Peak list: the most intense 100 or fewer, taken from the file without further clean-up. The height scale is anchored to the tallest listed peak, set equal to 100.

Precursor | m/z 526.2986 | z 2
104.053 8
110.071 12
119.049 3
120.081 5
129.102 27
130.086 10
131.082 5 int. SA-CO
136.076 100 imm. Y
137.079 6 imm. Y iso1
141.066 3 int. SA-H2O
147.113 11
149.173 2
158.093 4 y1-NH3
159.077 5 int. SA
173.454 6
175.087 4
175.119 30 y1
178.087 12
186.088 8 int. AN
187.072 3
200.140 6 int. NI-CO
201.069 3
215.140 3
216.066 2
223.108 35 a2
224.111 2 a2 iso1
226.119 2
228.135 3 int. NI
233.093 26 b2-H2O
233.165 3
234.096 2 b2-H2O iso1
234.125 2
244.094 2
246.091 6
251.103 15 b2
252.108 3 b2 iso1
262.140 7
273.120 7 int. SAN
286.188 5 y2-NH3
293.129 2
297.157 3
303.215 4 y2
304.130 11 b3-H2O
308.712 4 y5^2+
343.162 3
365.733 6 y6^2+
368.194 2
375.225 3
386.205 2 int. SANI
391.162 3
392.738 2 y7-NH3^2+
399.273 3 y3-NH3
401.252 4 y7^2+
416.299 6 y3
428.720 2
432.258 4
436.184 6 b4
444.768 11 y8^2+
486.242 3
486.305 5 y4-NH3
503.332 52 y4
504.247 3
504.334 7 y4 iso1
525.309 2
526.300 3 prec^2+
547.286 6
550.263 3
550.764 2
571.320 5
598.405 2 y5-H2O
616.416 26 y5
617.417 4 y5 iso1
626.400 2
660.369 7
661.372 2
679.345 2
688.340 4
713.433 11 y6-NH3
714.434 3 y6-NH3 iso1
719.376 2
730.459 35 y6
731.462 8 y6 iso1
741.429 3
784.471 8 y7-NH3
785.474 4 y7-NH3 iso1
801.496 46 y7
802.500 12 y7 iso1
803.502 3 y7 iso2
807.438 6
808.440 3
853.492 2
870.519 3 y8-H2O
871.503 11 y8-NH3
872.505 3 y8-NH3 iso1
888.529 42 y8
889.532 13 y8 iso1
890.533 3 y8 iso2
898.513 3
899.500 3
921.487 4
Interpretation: YSANISLKR (99%)
PTMs: none; Molecular formula: C46H78N14O14; Backbone bonds with an ion: 8 of 8; Protein match: MORN repeat protein (HMPREF0397_2085, D5RFV0); Residues: 75-83; Species: Fusobacterium nucleatum; Measured neutral mass: 1050.583 Da; Order not shown by the fragments: none

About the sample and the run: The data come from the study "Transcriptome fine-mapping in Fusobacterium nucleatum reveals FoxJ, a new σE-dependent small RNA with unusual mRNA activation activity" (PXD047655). The sample derives from Fusobacterium nucleatum subsp. nucleatum ATCC 23726. The sample: strain: ATCC 23726; material: cells; genome: NZ_CP028109.1. Proteins were cut into peptides with trypsin. MS2 spectra: HCD, acquired on Orbitrap Fusion.